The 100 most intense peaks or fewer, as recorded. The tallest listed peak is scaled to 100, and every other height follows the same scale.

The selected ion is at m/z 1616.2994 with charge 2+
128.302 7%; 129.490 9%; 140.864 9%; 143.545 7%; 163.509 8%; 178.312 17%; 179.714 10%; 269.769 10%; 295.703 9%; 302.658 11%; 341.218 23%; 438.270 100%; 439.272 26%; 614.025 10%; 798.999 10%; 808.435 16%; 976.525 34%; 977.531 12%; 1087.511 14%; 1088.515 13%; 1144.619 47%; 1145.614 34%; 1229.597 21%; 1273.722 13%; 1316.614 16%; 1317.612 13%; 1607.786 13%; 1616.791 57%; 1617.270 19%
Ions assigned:
341.218	y3+
438.270	y4+
808.435	y8+
976.525	y10+
1144.619	y12+
1087.511	b11+
1229.597	b13+
1316.614	b14+
1607.786	precursor-NH3++
439.272	y4+ M+1
977.531	y10+ M+1
1088.515	b11+ M+1
1145.614	y12+ M+1
1317.612	b14+ M+1
Leading candidate: LLDGPEGANGYAASPIASSSTQPAPAPMAAPPPK
Confidence: 60%
Competing matches: -

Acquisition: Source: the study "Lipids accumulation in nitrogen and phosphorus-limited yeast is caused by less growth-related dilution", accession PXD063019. The study's record names Yarrowia lipolytica and Rhodotorula toruloides. Conditions of this sample: strain: IFO0880; material: cells; method: label-free data-dependent acquisition, Orbitrap Fusion Lumos. Protease: trypsin. How were the ions fragmented? By HCD.